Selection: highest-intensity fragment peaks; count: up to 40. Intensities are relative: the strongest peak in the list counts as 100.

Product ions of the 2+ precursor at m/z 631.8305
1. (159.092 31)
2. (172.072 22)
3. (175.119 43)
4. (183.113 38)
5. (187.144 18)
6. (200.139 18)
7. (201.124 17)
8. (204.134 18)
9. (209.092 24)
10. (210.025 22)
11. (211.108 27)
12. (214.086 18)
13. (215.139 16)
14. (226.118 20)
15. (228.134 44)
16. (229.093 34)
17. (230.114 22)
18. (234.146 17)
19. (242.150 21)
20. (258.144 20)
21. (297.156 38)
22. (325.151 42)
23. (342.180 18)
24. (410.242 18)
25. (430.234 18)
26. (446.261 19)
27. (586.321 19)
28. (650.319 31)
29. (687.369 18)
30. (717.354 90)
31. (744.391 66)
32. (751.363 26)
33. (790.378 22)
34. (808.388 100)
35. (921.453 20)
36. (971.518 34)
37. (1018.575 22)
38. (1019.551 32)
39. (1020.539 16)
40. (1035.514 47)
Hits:
#1 LNGGLGTGM[+15.9949]GLEK: 90%
Mods: oxidation on M9; Formula: C52H91N15O19S; Precursor mass error: +10.1 ppm; Observed mass: 1261.646 Da; Order not shown by the fragments: L1-N2, G8-M9, G10-K13
Fragment ions:
200.139,a2
211.108,b2-NH3
228.134,b2
229.093,internal NGG
258.144,y2-H2O
325.151,b4-NH3
342.180,b4
446.261,y4
586.321,y6-CH4SO
650.319,y6
687.369,y7-CH4SO
744.391,y8-CH4SO
751.363,y7
790.378,y8-H2O
808.388,y8
971.518,y11-CH4SO
1035.514,y11

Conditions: Protein digestion was performed with trypsin. The measurements were made on Q Exactive.